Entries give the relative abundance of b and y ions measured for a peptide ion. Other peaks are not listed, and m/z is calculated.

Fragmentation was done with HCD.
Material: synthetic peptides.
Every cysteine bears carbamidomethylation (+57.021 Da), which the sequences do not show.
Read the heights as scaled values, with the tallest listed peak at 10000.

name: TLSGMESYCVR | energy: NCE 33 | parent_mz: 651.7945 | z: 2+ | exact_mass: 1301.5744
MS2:
175.1190 : 1700 [y1]
215.1390 : 1886 [b2]
274.1874 : 210 [y2]
302.1711 : 335 [b3]
359.1925 : 130 [b4]
434.2180 : 470 [y3]
472.7019 : 66 [y7²⁺]
490.2330 : 41 [b5]
501.2126 : 24 [y8²⁺]
544.7286 : 33 [y9²⁺]
597.2814 : 734 [y4]
601.2706 : 53 [y10²⁺]
619.2756 : 24 [b6]
684.3134 : 2888 [y5]
813.3560 : 3057 [y6]
944.3964 : 983 [y7]
1001.4179 : 2769 [y8]
1088.4500 : 10000 [y9]
1201.5341 : 110 [y10]

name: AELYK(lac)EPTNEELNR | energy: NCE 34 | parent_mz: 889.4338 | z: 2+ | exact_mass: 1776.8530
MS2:
175.1190 : 1083 [y1]
201.0870 : 2607 [b2]
289.1619 : 254 [y2]
314.1711 : 1975 [b3]
402.2459 : 333 [y3]
477.2344 : 248 [b4]
531.2885 : 500 [y4]
660.3311 : 308 [y5]
774.3741 : 319 [y6]
875.4218 : 302 [y7]
972.4745 : 10000 [y8]
1101.5171 : 4148 [y9]
1301.6332 : 2893 [y10]
1464.6965 : 1011 [y11]
1577.7805 : 293 [y12]

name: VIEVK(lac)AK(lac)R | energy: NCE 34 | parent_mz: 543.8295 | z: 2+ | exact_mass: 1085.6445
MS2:
175.1190 : 4880 [y1]
213.1598 : 2568 [b2]
323.6978 : 338 [y4²⁺]
342.2024 : 912 [b3]
373.2320 : 340 [y5²⁺]
375.2350 : 784 [y2]
446.2722 : 2369 [y3]
494.2953 : 151 [y7²⁺]
646.3882 : 3025 [y4]
745.4567 : 3701 [y5]
874.4993 : 10000 [y6]
987.5833 : 948 [y7]

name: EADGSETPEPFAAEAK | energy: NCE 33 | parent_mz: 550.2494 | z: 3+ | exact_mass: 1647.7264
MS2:
147.1128 : 4329 [y1]
201.0870 : 2329 [b2]
218.1499 : 4944 [y2]
316.1139 : 6748 [b3]
347.1925 : 1573 [y3]
367.1976 : 3594 [y7²⁺]
418.2296 : 2693 [y4]
480.2453 : 529 [y9²⁺]
489.2667 : 5576 [y5]
636.3351 : 3010 [y6]
733.3879 : 10000 [y7]
862.4305 : 1384 [y8]
959.4833 : 1169 [y9]

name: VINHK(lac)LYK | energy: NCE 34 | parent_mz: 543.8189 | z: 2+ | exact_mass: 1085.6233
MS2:
147.1128 : 3040 [y1]
213.1598 : 2483 [b2]
310.1761 : 2847 [y2]
327.2027 : 455 [b3]
332.6925 : 181 [b5²⁺]
380.7213 : 1225 [y5²⁺]
423.2602 : 822 [y3]
437.7427 : 3696 [y6²⁺]
464.2616 : 817 [b4]
494.2847 : 3635 [y7²⁺]
623.3763 : 3086 [y4]
664.3777 : 2441 [b5]
760.4352 : 3506 [y5]
777.4617 : 2629 [b6]
874.4781 : 10000 [y6]
940.5251 : 928 [b7]
987.5622 : 1735 [y7]

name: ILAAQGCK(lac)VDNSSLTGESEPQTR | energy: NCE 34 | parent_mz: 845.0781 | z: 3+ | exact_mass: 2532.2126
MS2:
175.1190 : 4458 [y1]
227.1754 : 1963 [b2]
276.1666 : 721 [y2]
359.1799 : 949 [y6²⁺]
501.2780 : 10000 [y4]
630.3206 : 967 [y5]
717.3526 : 4229 [y6]
846.3952 : 6167 [y7]
903.4166 : 8857 [y8]
1004.4644 : 7739 [y9]
1117.5483 : 2244 [y10]
1204.5804 : 1404 [y11]
1291.6124 : 760 [y12]

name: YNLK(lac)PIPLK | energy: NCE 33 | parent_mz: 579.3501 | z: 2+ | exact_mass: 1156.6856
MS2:
147.1128 : 9116 [y1]
260.1969 : 4050 [y2]
278.1135 : 5737 [b2]
357.2496 : 10000 [y3]
384.2549 : 347 [y6²⁺]
391.1976 : 1185 [b3]
440.7969 : 201 [y7²⁺]
470.3337 : 422 [y4]
567.3865 : 5264 [y5]
591.3137 : 422 [b4]
688.3665 : 222 [b5]
767.5026 : 2136 [y6]
801.4505 : 257 [b6]
880.5866 : 1946 [y7]
994.6295 : 934 [y8]

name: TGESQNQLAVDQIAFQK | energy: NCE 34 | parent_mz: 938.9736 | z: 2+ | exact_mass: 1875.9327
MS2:
147.1128 : 3613 [y1]
159.0764 : 2312 [b2]
275.1714 : 3525 [y2]
288.1190 : 2046 [b3]
375.1510 : 1006 [b4]
422.2398 : 5439 [y3]
493.2769 : 6860 [y4]
503.2096 : 1140 [b5]
606.3610 : 1932 [y5]
617.2526 : 1052 [b6]
734.4196 : 2302 [y6]
745.3111 : 994 [b7]
849.4465 : 5576 [y7]
929.4323 : 1327 [b9]
948.5149 : 3606 [y8]
1019.5520 : 10000 [y9]
1132.6361 : 3289 [y10]
1374.7375 : 2036 [y12]

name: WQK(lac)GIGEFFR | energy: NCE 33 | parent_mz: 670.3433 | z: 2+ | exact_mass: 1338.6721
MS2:
175.1190 : 2297 [y1]
315.1452 : 1414 [b2]
322.1874 : 455 [y2]
469.2558 : 1299 [y3]
513.2744 : 197 [y8²⁺]
515.2612 : 932 [b3]
577.3036 : 191 [y9²⁺]
598.2984 : 452 [y4]
655.3198 : 4202 [y5]
768.4039 : 1235 [y6]
825.4254 : 7690 [y7]
1025.5415 : 10000 [y8]
1153.6000 : 1482 [y9]
1165.5676 : 135 [b9]

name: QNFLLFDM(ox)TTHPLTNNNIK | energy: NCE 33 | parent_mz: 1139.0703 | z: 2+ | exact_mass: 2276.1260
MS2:
147.1128 : 2286 [y1]
243.1088 : 6182 [b2]
390.1772 : 7559 [b3]
488.2827 : 2026 [y4]
503.2613 : 3340 [b4]
602.3256 : 2039 [y5]
703.3734 : 1382 [y6]
831.4012 : 1344 [y14²⁺]
913.5101 : 10000 [y8]
1050.5691 : 1898 [y9]
1514.7268 : 1533 [y13]
1661.7952 : 2229 [y14]

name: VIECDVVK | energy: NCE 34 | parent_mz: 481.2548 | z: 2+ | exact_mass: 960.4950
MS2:
147.1128 : 2104 [y1]
213.1598 : 1750 [b2]
246.1812 : 1527 [y2]
342.2024 : 104 [b3]
345.2496 : 959 [y3]
431.7206 : 129 [y7²⁺]
460.2766 : 932 [y4]
502.2330 : 124 [b4]
617.2599 : 654 [b5]
620.3073 : 2593 [y5]
716.3284 : 127 [b6]
749.3498 : 10000 [y6]
862.4339 : 3254 [y7]